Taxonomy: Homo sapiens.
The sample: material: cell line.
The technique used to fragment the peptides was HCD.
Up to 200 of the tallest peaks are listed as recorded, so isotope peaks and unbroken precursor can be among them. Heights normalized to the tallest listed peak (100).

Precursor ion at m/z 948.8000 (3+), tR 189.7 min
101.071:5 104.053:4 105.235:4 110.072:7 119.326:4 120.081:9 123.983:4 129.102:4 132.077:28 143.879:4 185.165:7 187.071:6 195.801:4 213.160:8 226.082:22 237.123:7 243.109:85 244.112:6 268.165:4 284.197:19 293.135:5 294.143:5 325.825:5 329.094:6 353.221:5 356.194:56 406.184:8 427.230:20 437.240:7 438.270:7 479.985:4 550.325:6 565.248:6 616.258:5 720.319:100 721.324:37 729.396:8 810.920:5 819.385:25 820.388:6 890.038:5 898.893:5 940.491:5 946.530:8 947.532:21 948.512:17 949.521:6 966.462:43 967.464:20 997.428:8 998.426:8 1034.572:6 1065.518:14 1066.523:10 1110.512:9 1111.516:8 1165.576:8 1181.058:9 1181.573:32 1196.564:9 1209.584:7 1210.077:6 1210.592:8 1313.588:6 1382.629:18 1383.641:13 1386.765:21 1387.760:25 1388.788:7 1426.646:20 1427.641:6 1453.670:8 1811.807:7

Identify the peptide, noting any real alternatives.
NQLAGPPLEITQEAGEMVFVPSGWHH (prob. 0.99)

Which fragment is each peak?
293.135 y2; 720.319 y6; 819.385 y7; 966.462 y8; 1065.518 y9; 1196.564 y10; 1382.629 y12; 1453.670 y13; 1811.807 y16; 1181.058 y21²⁺; 1209.584 y22²⁺; 243.109 b2; 356.194 b3; 427.230 b4; 226.082 b2-NH3; 187.071 int(GE); 437.240 int(PPLE); 550.325 int(PPLEI); 565.248 int(PSGWH); 101.071 Q immonium; 104.053 M immonium; 110.072 H immonium; 120.081 F immonium; 244.112 b2+i; 721.324 y6+i; 820.388 y7+i; 967.464 y8+i; 1066.523 y9+i; 1210.077 y22²⁺+i; 1383.641 y12+i

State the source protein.
2-oxoglutarate and iron-dependent oxygenase JMJD4 (JMJD4, Q9H9V9), residues 244 to 269.

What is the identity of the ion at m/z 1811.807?
m/z 1811.807 is identified as y16, representing the last 16 residues (TQEAGEMVFVPSGWHH), charge 1+.

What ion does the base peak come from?
m/z 720.319 represents y6, namely the last 6 residues (PSGWHH), charge 1+.